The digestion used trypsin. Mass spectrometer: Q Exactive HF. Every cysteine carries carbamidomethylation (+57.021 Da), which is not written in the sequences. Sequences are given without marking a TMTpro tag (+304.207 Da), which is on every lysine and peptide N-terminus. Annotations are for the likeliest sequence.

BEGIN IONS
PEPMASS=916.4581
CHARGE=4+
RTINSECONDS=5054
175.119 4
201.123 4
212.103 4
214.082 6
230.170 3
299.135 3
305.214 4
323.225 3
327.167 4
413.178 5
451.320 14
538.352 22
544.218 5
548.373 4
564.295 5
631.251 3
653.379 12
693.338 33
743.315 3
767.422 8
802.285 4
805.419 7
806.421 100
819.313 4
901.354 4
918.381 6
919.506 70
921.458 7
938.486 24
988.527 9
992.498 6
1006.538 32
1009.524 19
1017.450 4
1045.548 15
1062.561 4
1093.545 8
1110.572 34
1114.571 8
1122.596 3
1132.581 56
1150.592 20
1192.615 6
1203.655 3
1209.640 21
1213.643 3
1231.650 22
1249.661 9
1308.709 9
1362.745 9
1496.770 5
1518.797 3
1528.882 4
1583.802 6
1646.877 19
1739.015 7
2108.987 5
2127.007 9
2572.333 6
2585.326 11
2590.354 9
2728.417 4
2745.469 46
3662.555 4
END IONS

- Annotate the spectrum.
  - y1, 451.320
- y2, 538.352
- y3, 653.379
- y4, 767.422
- y6, 938.486
- y7, 1009.524
- y8, 1110.572
- y9, 1209.640
- y10, 1308.709
- y12, 1496.770
- y13, 1583.802
- y18, 2127.007
- b3, 564.295
- b4, 693.338
- b5, 806.421
- b6, 919.506
- b7, 1006.538
- b9, 1150.592
- b10, 1249.661
- b11, 1362.745
- y6-NH3, 921.458
- y7-NH3, 992.498
- y8-NH3, 1093.545
- y9-NH3, 1192.615
- y18-H2O, 2108.987
- b7-H2O, 988.527
- b8-H2O, 1045.548
- b9-H2O, 1132.581
- b10-H2O, 1231.650
- b13-H2O, 1518.797
- a9, 1122.596
- int LS, 201.123
- int PN, 212.103
- int SPN, 299.135
- int PNSN, 413.178
- int PNSNM, 544.218
- int PNSNMS, 631.251
- whole tag, 305.214

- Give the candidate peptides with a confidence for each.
  GSDELLSGSVLSSPNSNMSGMVVTANGNDSK, 0.99

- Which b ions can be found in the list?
  b3, b4, b5, b6, b7, b9, b10 and b11.

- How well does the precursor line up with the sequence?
  Error in ppm: -0.8 (calculated m/z 916.4588).